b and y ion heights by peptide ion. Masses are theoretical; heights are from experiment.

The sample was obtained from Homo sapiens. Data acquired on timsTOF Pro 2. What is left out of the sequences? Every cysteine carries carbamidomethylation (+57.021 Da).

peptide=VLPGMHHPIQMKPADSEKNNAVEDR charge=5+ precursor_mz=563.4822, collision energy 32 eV
290.1459 [65] y2;
419.1885 [50] y3;
473.2411 [74] y8++;
518.2569 [57] y4;
581.2784 [66] y10++;
589.2940 [56] y5;
638.7918 [81] y11++;
703.3369 [32] y6;
722.8368 [80] y13++;
772.3923 [44] b7;
786.8843 [50] y14++;
817.3799 [52] y7;
852.4045 [45] y15++;
870.4396 [93] b16++;
916.4338 [100] y16++;
945.4749 [38] y8;
1021.5022 [44] y18++;
1161.5494 [44] y10;
1276.5764 [26] y11

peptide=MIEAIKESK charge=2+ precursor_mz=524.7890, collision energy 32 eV
234.1448 [20] y2;
245.1318 [29] b2;
363.1874 [8] y3;
374.1744 [22] b3;
445.2115 [18] b4;
491.2824 [37] y4;
558.2956 [23] b5;
604.3665 [32] y5;
675.4036 [44] y6;
804.4462 [100] y7;
815.4332 [12] b7;
917.5302 [26] y8

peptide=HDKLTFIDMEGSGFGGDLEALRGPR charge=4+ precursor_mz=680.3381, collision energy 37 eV
335.2114 [58] y6++;
381.1881 [39] b3;
456.2747 [45] y8++;
485.7533 [45] b8++;
494.2722 [25] b4;
551.2735 [36] b9++;
570.8096 [77] y11++;
595.3198 [32] b5;
598.3784 [33] y5;
615.7948 [17] b10++;
644.3055 [45] b11++;
669.4155 [34] y6;
672.8546 [96] y13++;
716.3706 [34] y14++;
742.3882 [25] b6;
744.8813 [100] y15++;
798.4581 [32] y7;
809.4026 [80] y16++;
855.4723 [10] b7;
874.9229 [5] y17++;
911.5421 [27] y8;
932.4363 [80] y18++;
970.4993 [31] b8;
1026.5691 [14] y9;
1101.5398 [25] b9;
1113.0364 [32] y21++;
1117.5254 [25] b21++;
1272.6130 [20] b24++;
1287.6038 [26] b11

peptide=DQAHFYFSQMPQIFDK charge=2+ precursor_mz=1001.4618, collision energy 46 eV
262.1397 [46] y2;
452.1888 [44] b4;
522.2922 [100] y4;
599.2573 [12] b5;
650.3508 [54] y5;
747.4036 [77] y6;
762.3206 [39] b6;
909.3890 [55] b7;
1093.5347 [59] y9;
1124.4796 [26] b9;
1255.5200 [89] b10;
1480.6315 [55] b12;
1593.7155 [62] b13

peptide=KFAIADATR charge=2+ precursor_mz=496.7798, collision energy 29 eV
276.1666 [26] y2;
646.3519 [36] y6;
646.3559 [35] b6;
717.3890 [100] y7;
717.3930 [19] b7;
818.4407 [38] b8;
864.4574 [98] y8

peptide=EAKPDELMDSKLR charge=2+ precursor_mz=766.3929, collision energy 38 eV
329.1819 [81] b3;
416.2980 [100] y3;
426.2347 [51] b4;
503.3300 [81] y4;
541.2617 [65] b5;
618.3569 [53] y5;
670.3043 [21] b6;
749.3975 [96] y6;
783.3883 [50] b7;
862.4815 [63] y7;
991.5241 [58] y8;
1029.4557 [29] b9;
1106.5510 [31] y9;
1203.6038 [81] y10